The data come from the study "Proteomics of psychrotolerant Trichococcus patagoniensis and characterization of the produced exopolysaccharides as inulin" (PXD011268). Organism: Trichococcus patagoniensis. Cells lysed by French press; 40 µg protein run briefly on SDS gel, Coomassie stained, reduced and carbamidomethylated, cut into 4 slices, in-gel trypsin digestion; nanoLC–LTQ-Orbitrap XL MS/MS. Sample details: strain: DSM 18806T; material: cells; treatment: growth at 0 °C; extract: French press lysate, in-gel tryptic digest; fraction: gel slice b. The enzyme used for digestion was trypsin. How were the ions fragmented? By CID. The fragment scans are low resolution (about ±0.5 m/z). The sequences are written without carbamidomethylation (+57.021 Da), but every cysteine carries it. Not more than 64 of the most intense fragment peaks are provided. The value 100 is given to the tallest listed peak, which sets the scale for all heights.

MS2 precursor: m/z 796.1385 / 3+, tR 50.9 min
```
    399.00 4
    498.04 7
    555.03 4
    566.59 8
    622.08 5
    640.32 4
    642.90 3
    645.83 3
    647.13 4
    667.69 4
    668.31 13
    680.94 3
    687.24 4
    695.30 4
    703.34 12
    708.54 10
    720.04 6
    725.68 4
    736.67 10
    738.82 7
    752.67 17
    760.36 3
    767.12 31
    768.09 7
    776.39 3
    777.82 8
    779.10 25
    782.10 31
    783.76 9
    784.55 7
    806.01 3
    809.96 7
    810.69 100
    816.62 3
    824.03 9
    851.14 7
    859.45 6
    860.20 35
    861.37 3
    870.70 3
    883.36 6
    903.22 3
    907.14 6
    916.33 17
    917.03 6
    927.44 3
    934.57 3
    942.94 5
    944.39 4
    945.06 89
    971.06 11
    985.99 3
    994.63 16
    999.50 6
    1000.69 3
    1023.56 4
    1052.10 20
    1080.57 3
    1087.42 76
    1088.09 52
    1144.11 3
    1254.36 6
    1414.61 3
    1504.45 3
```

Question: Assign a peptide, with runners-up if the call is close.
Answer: VIADVGLVGFPSVGKSTLLSIVSK
Chance of being right: 99%

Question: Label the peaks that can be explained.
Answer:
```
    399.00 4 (b4)
    498.04 7 (b5)
    555.03 4 (b6)
    566.59 8 (y11++)
    622.08 5 (none)
    640.32 4 (none)
    642.90 3 (none)
    645.83 3 (none)
    647.13 4 (none)
    667.69 4 (none)
    668.31 13 (b7)
    680.94 3 (none)
    687.24 4 (none)
    695.30 4 (none)
    703.34 12 (none)
    708.54 10 (y14++)
    720.04 6 (b15++)
    725.68 4 (none)
    736.67 10 (none)
    738.82 7 (none)
    752.67 17 (none)
    760.36 3 (none)
    767.12 31 (b8)
    768.09 7 (b8 isotope)
    776.39 3 (none)
    777.82 8 (none)
    779.10 25 (none)
    782.10 31 (y15++)
    783.76 9 (none)
    784.55 7 (none)
    806.01 3 (none)
    809.96 7 (none)
    810.69 100 (y16++)
    816.62 3 (none)
    824.03 9 (b9)
    851.14 7 (none)
    859.45 6 (none)
    860.20 35 (y8)
    861.37 3 (y8 isotope)
    870.70 3 (b18++)
    883.36 6 (none)
    903.22 3 (none)
    907.14 6 (none)
    916.33 17 (y18++)
    917.03 6 (none)
    927.44 3 (b19++)
    934.57 3 (none)
    942.94 5 (none)
    944.39 4 (none)
    945.06 89 (y19++)
    971.06 11 (b20++)
    985.99 3 (none)
    994.63 16 (y20++)
    999.50 6 (none)
    1000.69 3 (none)
    1023.56 4 (none)
    1052.10 20 (y21++)
    1080.57 3 (none)
    1087.42 76 (y22++)
    1088.09 52 (none)
    1144.11 3 (y23++)
    1254.36 6 (b13)
    1414.61 3 (none)
    1504.45 3 (none)
```

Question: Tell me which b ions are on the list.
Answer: b4, b5, b6, b7, b8, b9, b13, b15, b18, b19 and b20.